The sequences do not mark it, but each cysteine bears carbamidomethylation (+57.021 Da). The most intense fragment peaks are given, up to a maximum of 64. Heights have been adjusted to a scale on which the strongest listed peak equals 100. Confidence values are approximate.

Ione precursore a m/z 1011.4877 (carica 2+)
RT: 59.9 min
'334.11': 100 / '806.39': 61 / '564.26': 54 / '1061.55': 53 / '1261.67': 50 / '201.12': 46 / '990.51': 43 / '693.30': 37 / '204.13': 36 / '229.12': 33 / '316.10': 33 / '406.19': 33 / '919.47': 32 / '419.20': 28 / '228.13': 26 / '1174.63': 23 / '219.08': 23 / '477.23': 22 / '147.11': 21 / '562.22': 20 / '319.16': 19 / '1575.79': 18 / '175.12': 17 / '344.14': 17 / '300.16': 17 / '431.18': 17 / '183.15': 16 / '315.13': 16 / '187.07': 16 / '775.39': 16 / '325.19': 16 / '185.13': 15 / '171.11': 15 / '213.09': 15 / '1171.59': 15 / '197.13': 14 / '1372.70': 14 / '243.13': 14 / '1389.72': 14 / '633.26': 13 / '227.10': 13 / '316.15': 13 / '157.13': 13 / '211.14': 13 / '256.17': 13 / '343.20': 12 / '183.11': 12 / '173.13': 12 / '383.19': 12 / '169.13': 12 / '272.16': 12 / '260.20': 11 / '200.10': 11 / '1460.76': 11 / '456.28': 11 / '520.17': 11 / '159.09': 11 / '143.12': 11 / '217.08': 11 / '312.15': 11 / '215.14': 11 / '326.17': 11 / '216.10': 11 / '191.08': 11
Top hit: MSDIDAQSLAAIIESASDGK
Confidence: firm, 99%
Modifications: none; Formula: C83H140N22O34S; Calculated mass: 2020.9623 Da; Precursor error: -0.7 ppm; Intensity explained: 78%; Bond coverage: 18 of 19; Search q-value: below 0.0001; Source protein: PEP-utilising enzyme (VSAL_I1726, B6EN01); Taxon: Aliivibrio salmonicida; Measured neutral mass: 2020.961 Da; Residues the ladder does not order: M1-S2
Matched peaks:
mz,ion
147.11,y1
157.13,internal LA-CO
173.13,internal SL-CO
183.11,internal SL-H2O
185.13,internal LA
187.07,internal DA
191.08,a2
200.10,internal AQ
201.12,internal SL
204.13,y2
215.14,internal IE-CO
216.10,internal QS
217.08,internal ES
219.08,b2
229.12,internal DI
243.13,internal IE
256.17,internal LAA
272.16,internal SLA
300.16,internal IDA
315.13,internal DAQ
316.10,b3-H2O
316.15,internal SDI
319.16,y3
334.11,b3
343.20,internal SLAA
344.14,internal DID
406.19,y4
431.18,internal SDID
477.23,y5
562.22,b5
564.26,y6
633.26,b6
693.30,y7
806.39,y8
919.47,y9
990.51,y10
1061.55,y11
1174.63,y12
1261.67,y13
1372.70,y14-NH3
1389.72,y14
1460.76,y15
1575.79,y16

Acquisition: The biological material was derived from Aliivibrio salmonicida LFI1238. Cultures in minimal medium with 1% beta-chitin harvested at mid-exponential phase; supernatant, pellet and chitin-bound fractions; BugBuster lysis, TCA precipitation, short SDS-gel cleanup, in-gel trypsin digestion, C18 ZipTip; label-free LC-MS/MS on Q Exactive. Sample details: strain: LFI1238; medium: minimal medium with 1% beta-chitin as sole carbon source; time: mid-exponential phase. Digest: trypsin. MS/MS on Q Exactive, fragmentation by HCD.